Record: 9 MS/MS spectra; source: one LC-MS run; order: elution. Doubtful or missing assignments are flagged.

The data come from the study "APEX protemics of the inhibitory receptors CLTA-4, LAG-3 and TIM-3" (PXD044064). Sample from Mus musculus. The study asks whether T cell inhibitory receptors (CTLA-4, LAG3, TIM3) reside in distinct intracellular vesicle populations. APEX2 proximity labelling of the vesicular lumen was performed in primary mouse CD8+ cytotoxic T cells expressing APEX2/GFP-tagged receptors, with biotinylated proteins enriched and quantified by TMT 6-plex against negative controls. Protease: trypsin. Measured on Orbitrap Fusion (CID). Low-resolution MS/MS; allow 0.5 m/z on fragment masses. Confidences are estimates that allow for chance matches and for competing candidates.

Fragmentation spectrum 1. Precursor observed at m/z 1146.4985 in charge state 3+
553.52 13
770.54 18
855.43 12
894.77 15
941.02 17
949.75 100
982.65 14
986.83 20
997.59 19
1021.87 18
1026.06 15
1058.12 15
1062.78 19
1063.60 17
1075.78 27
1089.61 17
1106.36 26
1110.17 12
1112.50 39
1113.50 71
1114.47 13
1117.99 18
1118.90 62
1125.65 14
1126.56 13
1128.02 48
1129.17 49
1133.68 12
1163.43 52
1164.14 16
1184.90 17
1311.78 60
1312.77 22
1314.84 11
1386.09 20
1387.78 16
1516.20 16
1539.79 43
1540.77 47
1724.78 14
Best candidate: (+229.16)-GGQGHGC(+57.02)VSGGQPSGC(+57.02)GQPESNPC(+57.02)SQSYSQR selected as M+1 (moderate, 80%)
Peaks accounted for:
553.52 13 y(4)
770.54 18 y(13) 2+
855.43 12 y(7)
894.77 15 unknown
941.02 17 unknown
949.75 100 b(18) 2+
982.65 14 b(8)
986.83 20 unknown
997.59 19 y(8)-H2O
1021.87 18 unknown
1026.06 15 unknown
1058.12 15 unknown
1062.78 19 b(20) 2+
1063.60 17 unknown
1075.78 27 unknown
1089.61 17 unknown
1106.36 26 b(21) 2+
1110.17 12 unknown
1112.50 39 y(9)
1113.50 71 unknown
1114.47 13 unknown
1117.99 18 unknown
1118.90 62 unknown
1125.65 14 unknown
1126.56 13 unknown
1128.02 48 unknown
1129.17 49 unknown
1133.68 12 unknown
1163.43 52 b(22) 2+
1164.14 16 unknown
1184.90 17 y(22) 2+
1311.78 60 b(12)
1312.77 22 b(12) iso1
1314.84 11 unknown
1386.09 20 y(26) 2+
1387.78 16 unknown
1516.20 16 unknown
1539.79 43 y(13)
1540.77 47 y(13) iso1
1724.78 14 y(15)

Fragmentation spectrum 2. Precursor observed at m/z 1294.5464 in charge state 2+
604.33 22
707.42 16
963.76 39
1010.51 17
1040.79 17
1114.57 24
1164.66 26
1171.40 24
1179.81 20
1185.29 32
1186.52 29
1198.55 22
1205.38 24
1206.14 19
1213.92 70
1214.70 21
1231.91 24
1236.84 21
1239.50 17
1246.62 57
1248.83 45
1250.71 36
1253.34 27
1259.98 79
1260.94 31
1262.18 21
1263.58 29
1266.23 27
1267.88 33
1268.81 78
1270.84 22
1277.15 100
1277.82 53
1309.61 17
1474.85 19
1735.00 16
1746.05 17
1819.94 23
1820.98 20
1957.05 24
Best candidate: (+229.16)-GGSGGSHGGGSGFGGESGGSYGGGEEASG (low, 60%)
Peaks accounted for:
604.33 22 unknown
707.42 16 unknown
963.76 39 b(21) 2+
1010.51 17 unknown
1040.79 17 unknown
1114.57 24 y(13)
1164.66 26 unknown
1171.40 24 unknown
1179.81 20 unknown
1185.29 32 unknown
1186.52 29 unknown
1198.55 22 unknown
1205.38 24 unknown
1206.14 19 unknown
1213.92 70 b(27) 2+ or b(13)-H2O
1214.70 21 unknown
1231.91 24 b(13)
1236.84 21 unknown
1239.50 17 unknown
1246.62 57 unknown
1248.83 45 unknown
1250.71 36 unknown
1253.34 27 unknown
1259.98 79 unknown
1260.94 31 unknown
1262.18 21 unknown
1263.58 29 unknown
1266.23 27 unknown
1267.88 33 unknown
1268.81 78 unknown
1270.84 22 b(14)-H2O
1277.15 100 unknown
1277.82 53 unknown
1309.61 17 unknown
1474.85 19 b(16)
1735.00 16 a(20)
1746.05 17 unknown
1819.94 23 y(22)
1820.98 20 y(22) iso1
1957.05 24 y(23)

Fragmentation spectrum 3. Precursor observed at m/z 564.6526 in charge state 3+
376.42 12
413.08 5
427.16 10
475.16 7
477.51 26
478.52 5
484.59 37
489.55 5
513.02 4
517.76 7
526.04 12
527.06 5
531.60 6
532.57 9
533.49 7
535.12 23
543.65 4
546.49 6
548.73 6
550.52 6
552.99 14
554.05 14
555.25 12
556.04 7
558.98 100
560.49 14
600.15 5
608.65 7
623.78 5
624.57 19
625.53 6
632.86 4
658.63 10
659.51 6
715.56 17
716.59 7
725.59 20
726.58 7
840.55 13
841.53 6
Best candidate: (+229.16)-S(+27.99)TLVGHDTFTK(+229.16) (low, 45%) or (+229.16)-ST(+27.99)LVGHDTFTK(+229.16) (low, 40%)
Localization is not certain.
From protein: Streptavidin (P22629)
Peaks accounted for, taking the likeliest candidate:
376.42 12 y(1)
413.08 5 unknown
427.16 10 b(6) 2+
475.16 7 unknown
477.51 26 y(2)
478.52 5 y(2) iso1
484.59 37 b(7) 2+
489.55 5 y(6) 2+
513.02 4 unknown
517.76 7 unknown
526.04 12 b(8)-H2O 2+
527.06 5 unknown
531.60 6 unknown
532.57 9 unknown
533.49 7 unknown
535.12 23 b(8) 2+
543.65 4 unknown
546.49 6 unknown
548.73 6 unknown
550.52 6 unknown
552.99 14 unknown
554.05 14 unknown
555.25 12 unknown
556.04 7 unknown
558.98 100 prec-H2O 3+
560.49 14 unknown
600.15 5 unknown
608.65 7 b(9) 2+
623.78 5 unknown
624.57 19 y(3)
625.53 6 y(3) iso1
632.86 4 unknown
658.63 10 unknown
659.51 6 unknown
715.56 17 b(5)
716.59 7 b(5) iso1
725.59 20 y(4)
726.58 7 y(4) iso1
840.55 13 y(5)
841.53 6 y(5) iso1

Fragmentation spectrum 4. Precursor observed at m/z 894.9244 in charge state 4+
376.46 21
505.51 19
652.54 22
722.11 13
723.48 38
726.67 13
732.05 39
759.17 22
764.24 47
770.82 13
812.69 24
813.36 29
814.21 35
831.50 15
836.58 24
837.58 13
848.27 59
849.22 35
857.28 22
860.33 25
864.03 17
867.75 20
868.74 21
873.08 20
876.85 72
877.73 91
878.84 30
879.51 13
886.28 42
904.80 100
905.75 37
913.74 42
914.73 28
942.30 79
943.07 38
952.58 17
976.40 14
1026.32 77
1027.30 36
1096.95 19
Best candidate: (+229.16)-NSM(+31.99)HVDMADEAYSIGPAPSQQSYLAM(+15.99)EK(+229.16) (very low, 20%) or (+229.16)-NSMHVDM(+31.99)ADEAYSIGPAPSQQSYLAM(+15.99)EK(+229.16) (very low, 15%)
Localization is not certain.
Peaks accounted for, taking the likeliest candidate:
376.46 21 y(1)
505.51 19 y(2)
652.54 22 y(3)
722.11 13 unknown
723.48 38 y(4)
726.67 13 unknown
732.05 39 b(11) 2+
759.17 22 unknown
764.24 47 y(11) 2+
770.82 13 unknown
812.69 24 unknown
813.36 29 b(5)-NH3 or b(12) 2+
814.21 35 unknown
831.50 15 unknown
836.58 24 y(5)
837.58 13 y(5) iso1
848.27 59 unknown
849.22 35 unknown
857.28 22 b(13) 2+
860.33 25 unknown
864.03 17 unknown
867.75 20 y(14)-H2O 2+
868.74 21 unknown
873.08 20 unknown
876.85 72 y(14) 2+
877.73 91 unknown
878.84 30 unknown
879.51 13 unknown
886.28 42 unknown
904.80 100 unknown
905.75 37 unknown
913.74 42 b(14) 2+
914.73 28 unknown
942.30 79 b(15) 2+
943.07 38 unknown
952.58 17 unknown
976.40 14 y(16) 2+
1026.32 77 b(17) 2+
1027.30 36 unknown
1096.95 19 unknown

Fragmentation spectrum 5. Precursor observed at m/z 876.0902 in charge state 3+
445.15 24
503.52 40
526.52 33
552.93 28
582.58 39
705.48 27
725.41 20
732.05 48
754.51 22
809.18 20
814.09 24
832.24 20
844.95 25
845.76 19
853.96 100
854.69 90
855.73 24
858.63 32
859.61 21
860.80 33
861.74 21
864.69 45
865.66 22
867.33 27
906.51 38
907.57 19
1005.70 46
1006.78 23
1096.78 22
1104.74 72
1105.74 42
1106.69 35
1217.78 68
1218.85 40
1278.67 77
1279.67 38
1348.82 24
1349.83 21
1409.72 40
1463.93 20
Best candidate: (+229.16)-QSPNSYVVIMNGSC(+47.98)VEVDVH(+15.99)R (very low, 20%) or (+229.16)-QSPNSYVVIM(+15.99)NGSC(+47.98)VEVDVHR (very low, 15%)
Localization is not certain.
Peaks accounted for, taking the likeliest candidate:
445.15 24 unknown
503.52 40 b(7) 2+
526.52 33 unknown
552.93 28 b(8) 2+
582.58 39 y(10) 2+
705.48 27 y(12) 2+
725.41 20 b(5)-H2O
732.05 48 b(11) 2+
754.51 22 unknown
809.18 20 unknown
814.09 24 unknown
832.24 20 unknown
844.95 25 unknown
845.76 19 unknown
853.96 100 unknown
854.69 90 unknown
855.73 24 unknown
858.63 32 unknown
859.61 21 unknown
860.80 33 y(15) 2+
861.74 21 unknown
864.69 45 unknown
865.66 22 unknown
867.33 27 unknown
906.51 38 b(6)
907.57 19 b(6) iso1
1005.70 46 b(7)
1006.78 23 b(7) iso1
1096.78 22 unknown
1104.74 72 b(8)
1105.74 42 b(8) iso1
1106.69 35 unknown
1217.78 68 b(9)
1218.85 40 b(9) iso1
1278.67 77 y(11)
1279.67 38 y(11) iso1
1348.82 24 b(10)
1349.83 21 b(10) iso1
1409.72 40 y(12)
1463.93 20 unknown

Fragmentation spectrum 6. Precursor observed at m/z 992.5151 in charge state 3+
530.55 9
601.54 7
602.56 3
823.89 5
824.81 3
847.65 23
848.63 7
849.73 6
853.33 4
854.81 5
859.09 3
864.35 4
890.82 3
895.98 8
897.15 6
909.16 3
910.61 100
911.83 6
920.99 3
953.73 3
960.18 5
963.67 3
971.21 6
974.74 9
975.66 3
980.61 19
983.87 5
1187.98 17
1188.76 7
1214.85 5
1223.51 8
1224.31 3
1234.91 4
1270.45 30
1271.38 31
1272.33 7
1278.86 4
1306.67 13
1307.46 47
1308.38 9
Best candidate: (+229.16)-EEMSQLTGQNSGDVNVEINVAPGK(+229.16) selected as M+1 (low, 50%)
Peaks accounted for:
530.55 9 y(3)
601.54 7 y(4)
602.56 3 y(4) iso1
823.89 5 unknown
824.81 3 unknown
847.65 23 unknown
848.63 7 unknown
849.73 6 unknown
853.33 4 b(14) 2+
854.81 5 unknown
859.09 3 unknown
864.35 4 unknown
890.82 3 unknown
895.98 8 unknown
897.15 6 unknown
909.16 3 unknown
910.61 100 b(15) 2+
911.83 6 unknown
920.99 3 unknown
953.73 3 unknown
960.18 5 b(16) 2+
963.67 3 unknown
971.21 6 unknown
974.74 9 unknown
975.66 3 unknown
980.61 19 unknown
983.87 5 unknown
1187.98 17 b(20) 2+
1188.76 7 unknown
1214.85 5 unknown
1223.51 8 unknown
1224.31 3 unknown
1234.91 4 unknown
1270.45 30 unknown
1271.38 31 b(22) 2+
1272.33 7 unknown
1278.86 4 unknown
1306.67 13 unknown
1307.46 47 unknown
1308.38 9 unknown

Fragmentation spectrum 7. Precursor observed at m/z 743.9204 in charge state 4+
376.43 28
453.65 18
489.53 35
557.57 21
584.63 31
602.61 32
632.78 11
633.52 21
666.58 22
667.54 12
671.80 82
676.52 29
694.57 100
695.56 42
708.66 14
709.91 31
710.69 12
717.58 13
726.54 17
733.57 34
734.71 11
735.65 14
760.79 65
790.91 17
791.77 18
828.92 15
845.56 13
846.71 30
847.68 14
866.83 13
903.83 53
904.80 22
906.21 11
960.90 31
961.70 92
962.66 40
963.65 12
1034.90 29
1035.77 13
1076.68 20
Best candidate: (+229.16)-C(+57.02)TVSLDFIRAIARM(+31.99)VNFDIIK(+229.16) (moderate, 80%)
Peaks accounted for:
376.43 28 y(1)
453.65 18 unknown
489.53 35 y(2)
557.57 21 unknown
584.63 31 y(3)-H2O
602.61 32 y(3)
632.78 11 unknown
633.52 21 unknown
666.58 22 unknown
667.54 12 unknown
671.80 82 unknown
676.52 29 unknown
694.57 100 unknown
695.56 42 unknown
708.66 14 unknown
709.91 31 unknown
710.69 12 unknown
717.58 13 y(4)
726.54 17 unknown
733.57 34 unknown
734.71 11 unknown
735.65 14 unknown
760.79 65 unknown
790.91 17 unknown
791.77 18 unknown
828.92 15 unknown
845.56 13 unknown
846.71 30 y(5)-H2O
847.68 14 y(5)-H2O iso1
866.83 13 b(20) 3+ or b(13) 2+
903.83 53 unknown
904.80 22 unknown
906.21 11 unknown
960.90 31 unknown
961.70 92 unknown
962.66 40 unknown
963.65 12 unknown
1034.90 29 y(15) 2+
1035.77 13 unknown
1076.68 20 unknown

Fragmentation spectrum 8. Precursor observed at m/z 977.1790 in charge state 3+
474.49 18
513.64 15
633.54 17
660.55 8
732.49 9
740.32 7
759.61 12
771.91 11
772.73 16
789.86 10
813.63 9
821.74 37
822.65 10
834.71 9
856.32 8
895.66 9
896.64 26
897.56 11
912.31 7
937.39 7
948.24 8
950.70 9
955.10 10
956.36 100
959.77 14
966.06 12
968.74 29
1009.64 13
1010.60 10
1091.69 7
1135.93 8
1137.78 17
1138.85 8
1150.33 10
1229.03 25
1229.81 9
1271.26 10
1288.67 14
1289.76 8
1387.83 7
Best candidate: (+229.16)-VQAERPDTM(+15.99)LGVVC(+47.98)GALHVADVSLR (high, 85%)
Calculated mass: 2928.5000 Da
Precursor error: +5.2 ppm
From protein: Acetyl-CoA carboxylase 1 (Acaca, Q5SWU9)
Peaks accounted for:
474.49 18 y(4)
513.64 15 b(7) 2+
633.54 17 unknown
660.55 8 y(6)
732.49 9 unknown
740.32 7 unknown
759.61 12 y(7)
771.91 11 b(12) 2+
772.73 16 y(15) 2+
789.86 10 unknown
813.63 9 b(5)
821.74 37 b(13) 2+
822.65 10 unknown
834.71 9 unknown
856.32 8 unknown
895.66 9 unknown
896.64 26 y(8)
897.56 11 y(8) iso1
912.31 7 unknown
937.39 7 unknown
948.24 8 unknown
950.70 9 unknown
955.10 10 unknown
956.36 100 unknown
959.77 14 unknown
966.06 12 unknown
968.74 29 unknown
1009.64 13 y(9)
1010.60 10 unknown
1091.69 7 unknown
1135.93 8 b(19) 2+
1137.78 17 y(11)
1138.85 8 y(11) iso1
1150.33 10 unknown
1229.03 25 b(21) 2+
1229.81 9 unknown
1271.26 10 unknown
1288.67 14 y(12)
1289.76 8 y(12) iso1
1387.83 7 y(13)

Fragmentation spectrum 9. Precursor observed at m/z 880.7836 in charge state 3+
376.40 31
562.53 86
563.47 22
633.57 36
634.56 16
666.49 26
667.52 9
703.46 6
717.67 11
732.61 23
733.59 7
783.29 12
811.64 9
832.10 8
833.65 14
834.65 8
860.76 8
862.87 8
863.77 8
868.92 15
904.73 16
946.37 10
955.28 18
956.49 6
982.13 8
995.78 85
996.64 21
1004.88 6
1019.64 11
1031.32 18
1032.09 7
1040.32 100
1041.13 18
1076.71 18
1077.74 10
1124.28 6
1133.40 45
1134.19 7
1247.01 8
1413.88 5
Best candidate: (+229.16)-YDSAPAT(+27.99)DGSGTALGWTVAWK(+229.16) (very low, 30%) or (+229.16)-YDSAPATDGS(+27.99)GTALGWTVAWK(+229.16) (very low, 25%) or (+229.16)-YDSAPATDGSGT(+27.99)ALGWTVAWK(+229.16) (very low, 20%)
Localization is not certain.
Peaks accounted for, taking the likeliest candidate:
376.40 31 y(1)
562.53 86 y(2)
563.47 22 y(2) iso1
633.57 36 y(3)
634.56 16 y(3) iso1
666.49 26 b(4)
667.52 9 b(4) iso1
703.46 6 unknown
717.67 11 b(13)-H2O 2+
732.61 23 y(4)
733.59 7 y(4) iso1
783.29 12 b(14) 2+
811.64 9 b(15) 2+
832.10 8 unknown
833.65 14 y(5)
834.65 8 unknown
860.76 8 unknown
862.87 8 unknown
863.77 8 unknown
868.92 15 unknown
904.73 16 b(16) 2+
946.37 10 unknown
955.28 18 b(17) 2+
956.49 6 unknown
982.13 8 unknown
995.78 85 b(18)-H2O 2+
996.64 21 unknown
1004.88 6 b(18) 2+
1019.64 11 y(6)
1031.32 18 b(19)-H2O 2+
1032.09 7 unknown
1040.32 100 b(19) 2+
1041.13 18 unknown
1076.71 18 y(7)
1077.74 10 y(7) iso1
1124.28 6 b(20)-H2O 2+
1133.40 45 b(20) 2+
1134.19 7 unknown
1247.01 8 unknown
1413.88 5 unknown